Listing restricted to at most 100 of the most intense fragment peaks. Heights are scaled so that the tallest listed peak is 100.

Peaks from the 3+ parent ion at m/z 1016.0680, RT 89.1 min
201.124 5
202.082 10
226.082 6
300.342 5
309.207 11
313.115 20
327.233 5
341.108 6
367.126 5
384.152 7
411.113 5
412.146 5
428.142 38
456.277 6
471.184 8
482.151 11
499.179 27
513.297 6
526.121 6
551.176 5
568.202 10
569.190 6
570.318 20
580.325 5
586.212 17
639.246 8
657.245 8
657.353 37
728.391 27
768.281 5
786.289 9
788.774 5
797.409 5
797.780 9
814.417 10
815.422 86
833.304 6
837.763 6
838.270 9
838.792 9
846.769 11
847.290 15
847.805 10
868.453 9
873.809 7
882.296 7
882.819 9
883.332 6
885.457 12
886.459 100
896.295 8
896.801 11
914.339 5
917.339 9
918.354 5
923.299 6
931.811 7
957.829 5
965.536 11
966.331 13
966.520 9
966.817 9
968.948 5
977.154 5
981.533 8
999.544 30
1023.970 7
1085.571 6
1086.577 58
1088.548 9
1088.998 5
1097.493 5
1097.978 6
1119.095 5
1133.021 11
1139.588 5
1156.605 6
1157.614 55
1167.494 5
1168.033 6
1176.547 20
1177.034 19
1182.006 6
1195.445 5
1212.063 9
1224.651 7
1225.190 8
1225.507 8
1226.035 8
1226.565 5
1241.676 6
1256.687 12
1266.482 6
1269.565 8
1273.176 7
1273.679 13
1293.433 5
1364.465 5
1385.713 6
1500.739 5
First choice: DS(ph)QDASAEQS(ph)DHDDEVASLASASGGFGTK(+4), secure, 99%
PTMs: phosphorylation on S2, phosphorylation on S10 and a SILAC label on K29 | Formula: C115H174[2H]4N34O59P2 | Monoisotopic mass: 3045.1700 Da | Mass error: +4.0 ppm | Explained intensity: 57% | Backbone bonds with an ion: 15 of 28 | Taxon: Homo sapiens
Peak annotations: SL internal = 201.124; SGG internal = 202.082; y3 = 309.207; b3-H3PO4 = 313.115; b4-H3PO4 = 428.142; y4 = 456.277; b5-H3PO4 = 499.179; y5 = 513.297; b4 = 526.121; y6 = 570.318; b6-H3PO4 = 586.212; b7-H3PO4 = 657.245; y7 = 657.353; y8 = 728.391; b8-H3PO4 = 786.289; y9-H2O = 797.409; y9 = 815.422; b15-H3PO4++ = 846.769; y10-H2O = 868.453; y10 = 886.459; y20-H3PO4++ = 968.948; y11-H2O = 981.533; y11 = 999.544; y12 = 1086.577; y22-H3PO4++ = 1097.493; y23-H3PO4++ = 1133.021; y13 = 1157.614; y23++ = 1182.006; y25-H3PO4++ = 1212.063; y14 = 1256.687; y26-H3PO4++ = 1269.565; y15 = 1385.713

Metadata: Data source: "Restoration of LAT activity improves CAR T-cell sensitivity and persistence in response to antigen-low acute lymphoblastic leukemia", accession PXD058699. The biological material was derived from Homo sapiens. The sample: strain: Jurkat (CD22BBz CAR clone) co-incubated with NALM6; material: cells; time: 15 min co-incubation; extract: phosphopeptides (TiO2 and Fe-NTA enrichment); fraction: high pH fraction 11. Peptides were produced with trypsin as the protease. The spectra come from Q Exactive HF-X, and fragmentation was by HCD.